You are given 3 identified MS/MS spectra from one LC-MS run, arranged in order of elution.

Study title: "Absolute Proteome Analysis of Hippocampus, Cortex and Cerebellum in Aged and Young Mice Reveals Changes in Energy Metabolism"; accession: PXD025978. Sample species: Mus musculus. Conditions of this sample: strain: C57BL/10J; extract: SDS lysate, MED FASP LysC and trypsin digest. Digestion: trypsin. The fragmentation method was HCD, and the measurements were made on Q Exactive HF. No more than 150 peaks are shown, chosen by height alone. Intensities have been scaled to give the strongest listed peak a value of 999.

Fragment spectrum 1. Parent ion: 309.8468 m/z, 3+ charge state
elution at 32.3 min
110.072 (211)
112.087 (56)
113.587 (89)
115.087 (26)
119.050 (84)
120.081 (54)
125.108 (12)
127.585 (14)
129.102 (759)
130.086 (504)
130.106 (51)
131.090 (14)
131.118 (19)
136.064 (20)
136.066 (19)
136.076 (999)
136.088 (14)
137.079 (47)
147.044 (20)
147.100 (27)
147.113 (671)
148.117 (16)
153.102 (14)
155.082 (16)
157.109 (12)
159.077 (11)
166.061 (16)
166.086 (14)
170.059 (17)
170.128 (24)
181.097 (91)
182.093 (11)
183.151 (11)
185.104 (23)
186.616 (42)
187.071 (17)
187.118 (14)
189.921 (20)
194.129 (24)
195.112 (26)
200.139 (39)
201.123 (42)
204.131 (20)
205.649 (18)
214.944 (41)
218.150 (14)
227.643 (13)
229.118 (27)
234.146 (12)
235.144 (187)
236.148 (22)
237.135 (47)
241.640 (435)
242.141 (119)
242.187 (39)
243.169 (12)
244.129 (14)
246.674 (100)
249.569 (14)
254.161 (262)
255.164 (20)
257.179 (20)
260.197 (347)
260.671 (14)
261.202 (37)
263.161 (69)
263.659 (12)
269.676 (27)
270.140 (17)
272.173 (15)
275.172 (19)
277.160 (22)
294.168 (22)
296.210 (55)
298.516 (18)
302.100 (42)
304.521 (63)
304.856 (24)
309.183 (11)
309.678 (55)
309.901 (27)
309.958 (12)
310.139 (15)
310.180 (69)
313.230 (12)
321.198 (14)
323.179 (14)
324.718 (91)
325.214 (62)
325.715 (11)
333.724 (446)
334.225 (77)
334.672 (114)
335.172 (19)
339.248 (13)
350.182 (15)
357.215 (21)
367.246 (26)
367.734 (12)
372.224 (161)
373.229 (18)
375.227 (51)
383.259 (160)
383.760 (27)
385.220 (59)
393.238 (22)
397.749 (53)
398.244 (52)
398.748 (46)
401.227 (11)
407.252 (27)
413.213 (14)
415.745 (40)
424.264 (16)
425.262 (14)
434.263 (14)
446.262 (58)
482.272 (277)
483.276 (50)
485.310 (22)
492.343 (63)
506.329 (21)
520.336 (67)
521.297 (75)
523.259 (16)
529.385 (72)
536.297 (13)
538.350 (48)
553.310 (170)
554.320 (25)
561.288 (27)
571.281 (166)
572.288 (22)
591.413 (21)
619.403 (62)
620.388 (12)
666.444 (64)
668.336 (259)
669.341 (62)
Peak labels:
y1 +K: 147.113
y2 +L: 260.197
y3 +D: 375.227
y4 +A: 446.262
y5 +D: 561.288
y7++ +RI: 415.745
b2 +PR: 254.161
b2++: 127.585
b3 +I: 367.246
b4 +D: 482.272
b4++: 241.640
b5 +A: 553.310
b5++: 277.160
b6 +D: 668.336
b6++: 334.672
y1-H2O: 129.102
y1-NH3: 130.086
y2-H2O: 242.187
y2-NH3: 243.169
y3-H2O: 357.215
b2-NH3: 237.135
a3: 339.248
internal DAD: 302.100
internal RID: 385.220
imm. R-NH3: 112.087
y1-H2O iso1: 130.106
y1-NH3 iso1: 131.090
y1 iso1: 148.117
b4++ iso1: 242.141
b2 iso1: 255.164
y2 iso1: 261.202
b6++ iso1: 335.172
b4 iso1: 483.276
b6 iso1: 669.341
Best match: PRIDADLK
Confidence: high, 99%
Chemical formula: C40H70N12O13; Monoisotopic mass: 926.5185 Da; Mass error: +0.0 ppm; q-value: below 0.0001; From protein: GMP reductase 1 (Gmpr, Q9DCZ1); Residues: 2-9; Protein's organism: Mus musculus

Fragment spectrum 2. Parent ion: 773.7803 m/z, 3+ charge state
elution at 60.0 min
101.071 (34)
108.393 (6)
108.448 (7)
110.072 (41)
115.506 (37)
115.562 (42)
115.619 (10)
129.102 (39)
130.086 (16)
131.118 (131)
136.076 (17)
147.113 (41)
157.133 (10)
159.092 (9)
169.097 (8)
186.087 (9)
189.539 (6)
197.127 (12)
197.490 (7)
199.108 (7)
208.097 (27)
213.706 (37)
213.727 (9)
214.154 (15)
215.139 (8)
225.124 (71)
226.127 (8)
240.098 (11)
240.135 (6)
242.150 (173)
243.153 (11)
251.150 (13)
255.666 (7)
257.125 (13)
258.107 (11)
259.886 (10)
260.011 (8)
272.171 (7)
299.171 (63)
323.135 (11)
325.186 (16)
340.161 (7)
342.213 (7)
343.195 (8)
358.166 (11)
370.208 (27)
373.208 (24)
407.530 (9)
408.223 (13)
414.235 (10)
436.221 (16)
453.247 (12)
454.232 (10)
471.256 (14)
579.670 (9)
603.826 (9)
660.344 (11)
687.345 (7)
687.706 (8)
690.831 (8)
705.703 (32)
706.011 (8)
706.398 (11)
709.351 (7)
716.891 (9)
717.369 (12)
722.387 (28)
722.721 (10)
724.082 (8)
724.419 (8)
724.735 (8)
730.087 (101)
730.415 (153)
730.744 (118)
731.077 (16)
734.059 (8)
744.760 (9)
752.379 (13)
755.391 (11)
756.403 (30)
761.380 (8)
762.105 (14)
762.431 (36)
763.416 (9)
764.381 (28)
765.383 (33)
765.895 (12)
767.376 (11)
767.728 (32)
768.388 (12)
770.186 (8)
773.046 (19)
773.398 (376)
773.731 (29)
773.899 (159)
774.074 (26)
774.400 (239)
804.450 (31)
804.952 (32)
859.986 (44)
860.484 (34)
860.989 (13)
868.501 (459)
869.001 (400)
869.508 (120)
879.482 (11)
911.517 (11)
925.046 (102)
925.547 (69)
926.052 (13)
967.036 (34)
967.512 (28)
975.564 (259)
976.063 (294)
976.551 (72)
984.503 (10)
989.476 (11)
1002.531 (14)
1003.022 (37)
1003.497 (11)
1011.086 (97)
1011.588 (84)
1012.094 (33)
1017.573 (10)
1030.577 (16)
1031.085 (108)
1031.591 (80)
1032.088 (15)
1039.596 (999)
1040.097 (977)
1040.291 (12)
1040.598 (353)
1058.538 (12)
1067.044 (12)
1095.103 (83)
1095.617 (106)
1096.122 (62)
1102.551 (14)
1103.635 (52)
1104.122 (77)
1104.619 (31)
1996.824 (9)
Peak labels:
y1 +K: 147.113
y15++: 868.501
y16++ +I: 925.046
y17++ +T: 975.564
y18++ +A: 1011.086
y19++ +G: 1039.596
b2 +IQ: 242.150
b3 +G: 299.171
b4 +A: 370.208
b5 +T: 471.256
y1-H2O: 129.102
y1-NH3: 130.086
y15-NH3++: 859.986
y19-NH3++: 1031.085
y20-NH3++: 1095.103
b2-NH3: 225.124
b5-H2O: 453.247
b5-NH3: 454.232
a2: 214.154
a4: 342.213
internal QG: 186.087
internal TI-H2O: 197.127
internal TI: 215.139
internal QGA: 257.125
internal PIN: 325.186
internal GATI: 343.195
imm. Q: 101.071
b2-NH3 iso1: 226.127
b2 iso1: 243.153
y15-NH3++ iso1: 860.484
y15-NH3++ iso2: 860.989
y15++ iso1: 869.001
y15++ iso2: 869.508
y16++ iso1: 925.547
y16++ iso2: 926.052
y17++ iso1: 976.063
y18++ iso1: 1011.588
y18++ iso2: 1012.094
y19-NH3++ iso1: 1031.591
y19-NH3++ iso2: 1032.088
y19++ iso1: 1040.097
y19++ iso2: 1040.598
Best match: IQGATIPINQARPNRNLTLTK
Confidence: fairly high, 90%
Chemical formula: C100H175N33O30; Monoisotopic mass: 2318.3183 Da; Mass error: +0.3 ppm; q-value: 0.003; From protein: Cytosolic 10-formyltetrahydrofolate dehydrogenase (Aldh1l1, Q8R0Y6); Residues: 540-560; Protein's organism: Mus musculus

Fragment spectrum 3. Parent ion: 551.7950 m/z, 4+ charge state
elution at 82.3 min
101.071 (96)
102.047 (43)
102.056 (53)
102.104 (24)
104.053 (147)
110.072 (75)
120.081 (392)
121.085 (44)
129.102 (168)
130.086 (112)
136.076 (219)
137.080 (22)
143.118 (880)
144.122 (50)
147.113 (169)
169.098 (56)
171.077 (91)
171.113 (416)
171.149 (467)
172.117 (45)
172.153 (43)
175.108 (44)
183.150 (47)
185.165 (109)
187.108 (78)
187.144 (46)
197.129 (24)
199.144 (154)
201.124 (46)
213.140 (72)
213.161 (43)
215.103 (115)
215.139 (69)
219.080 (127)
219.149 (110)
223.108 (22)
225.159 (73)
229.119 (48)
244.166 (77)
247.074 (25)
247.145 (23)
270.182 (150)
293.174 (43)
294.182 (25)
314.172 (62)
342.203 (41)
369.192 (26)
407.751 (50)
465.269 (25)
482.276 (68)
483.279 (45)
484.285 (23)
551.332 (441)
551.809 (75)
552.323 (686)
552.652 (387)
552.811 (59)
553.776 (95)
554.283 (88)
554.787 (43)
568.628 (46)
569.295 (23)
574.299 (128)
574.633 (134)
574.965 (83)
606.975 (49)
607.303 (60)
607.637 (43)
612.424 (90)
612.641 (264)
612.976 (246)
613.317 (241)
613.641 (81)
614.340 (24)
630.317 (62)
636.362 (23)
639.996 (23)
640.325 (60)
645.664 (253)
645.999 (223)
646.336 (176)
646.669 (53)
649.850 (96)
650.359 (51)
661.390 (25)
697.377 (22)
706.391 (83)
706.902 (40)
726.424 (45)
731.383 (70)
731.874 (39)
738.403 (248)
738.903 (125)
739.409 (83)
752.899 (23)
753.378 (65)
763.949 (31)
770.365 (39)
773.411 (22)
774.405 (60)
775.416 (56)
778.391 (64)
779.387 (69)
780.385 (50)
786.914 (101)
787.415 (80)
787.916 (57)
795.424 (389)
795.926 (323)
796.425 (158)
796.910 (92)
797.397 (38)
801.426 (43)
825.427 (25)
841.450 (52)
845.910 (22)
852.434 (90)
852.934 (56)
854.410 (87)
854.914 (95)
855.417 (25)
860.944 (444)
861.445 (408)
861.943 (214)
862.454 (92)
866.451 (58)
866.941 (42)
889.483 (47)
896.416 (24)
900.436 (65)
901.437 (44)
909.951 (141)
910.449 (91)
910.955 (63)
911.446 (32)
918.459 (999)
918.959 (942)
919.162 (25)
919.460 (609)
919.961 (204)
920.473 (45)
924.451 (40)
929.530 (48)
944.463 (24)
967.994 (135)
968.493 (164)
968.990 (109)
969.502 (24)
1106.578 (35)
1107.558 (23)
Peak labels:
y1 +K: 147.113
y10++: 636.362
y12++ +GF: 738.403
y13++ +N: 795.424
y14++ +M: 860.944
y14+++: 574.299
y15++ +D: 918.459
y15+++: 612.641
y16++ +V: 967.994
y16+++: 645.664
b2 +GL: 171.113
b3 +V: 270.182
y1-H2O: 129.102
y1-NH3: 130.086
y13-NH3++: 786.914
y14-NH3++: 852.434
y15-NH3++: 909.951
b16-NH3++: 900.436
a2: 143.118
internal VV-CO: 171.149
internal LV-CO: 185.165
internal VD-CO: 187.108
internal VV: 199.144
internal LV: 213.161
internal VD: 215.103
internal DM-CO: 219.080
internal DM: 247.074
internal VVD: 314.172
imm. Q: 101.071
imm. E: 102.056
imm. M: 104.053
imm. F: 120.081
imm. F iso1: 121.085
a2 iso1: 144.122
b2 iso1: 172.117
internal VV-CO iso1: 172.153
y14+++ iso1: 574.633
y14+++ iso2: 574.965
y15+++ iso1: 612.976
y16+++ iso1: 645.999
y16+++ iso2: 646.336
y16+++ iso3: 646.669
y12++ iso1: 738.903
y12++ iso2: 739.409
y13-NH3++ iso1: 787.415
y13-NH3++ iso2: 787.916
y13++ iso1: 795.926
y13++ iso2: 796.425
y14-NH3++ iso1: 852.934
y14++ iso1: 861.445
y14++ iso2: 861.943
y15-NH3++ iso1: 910.449
y15-NH3++ iso2: 910.955
y15++ iso1: 918.959
y15++ iso2: 919.460
y15++ iso3: 919.961
y16++ iso1: 968.493
y16++ iso2: 968.990
Best match: GLVVDMNGFEEERRLAQLK
Confidence: fairly high, 90%
Chemical formula: C95H158N28O30S; Monoisotopic mass: 2203.1419 Da; Mass error: +4.1 ppm; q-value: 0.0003; From protein: Alanine--tRNA ligase, cytoplasmic (Aars1, Q8BGQ7); Residues: 433-451; Protein's organism: Mus musculus